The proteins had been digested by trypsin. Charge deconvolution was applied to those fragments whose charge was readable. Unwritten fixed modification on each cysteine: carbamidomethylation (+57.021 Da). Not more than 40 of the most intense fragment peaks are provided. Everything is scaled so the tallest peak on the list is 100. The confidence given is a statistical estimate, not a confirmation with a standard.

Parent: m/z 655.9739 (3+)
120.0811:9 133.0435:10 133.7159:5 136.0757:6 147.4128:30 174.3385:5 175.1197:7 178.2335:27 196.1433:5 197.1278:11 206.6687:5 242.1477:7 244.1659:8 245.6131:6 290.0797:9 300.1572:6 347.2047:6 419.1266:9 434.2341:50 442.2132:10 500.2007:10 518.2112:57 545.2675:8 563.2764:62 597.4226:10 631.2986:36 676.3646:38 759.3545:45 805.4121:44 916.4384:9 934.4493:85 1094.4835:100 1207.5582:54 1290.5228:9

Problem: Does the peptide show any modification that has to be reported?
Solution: No.

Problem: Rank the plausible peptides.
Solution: PGMTMIQICEELESTAR (confidence 0.99)

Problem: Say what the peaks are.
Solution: 133.0435: imm. C(cam); 175.1197: y1+; 290.0797: int CE; 347.2047: y3+; 419.1266: int CEE; 434.2341: y4+; 500.2007: b5-H2O+; 518.2112: b5+; 545.2675: y5-H2O+; 563.2764: y5+; 631.2986: b6+; 676.3646: y6+; 759.3545: b7+; 805.4121: y7+; 916.4384: y8-H2O+; 934.4493: y8+; 1094.4835: y9+; 1207.5582: y10+

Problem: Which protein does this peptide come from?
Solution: Methionine aminopeptidase 2 (LOC126911968, A0A9R0E1T7, Spodoptera frugiperda), residues 181 to 197; number of other genes with the same peptide: 2.

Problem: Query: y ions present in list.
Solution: y1, y3, y4, y5, y6, y7, y8, y9 and y10.

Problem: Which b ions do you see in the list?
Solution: b5, b6 and b7.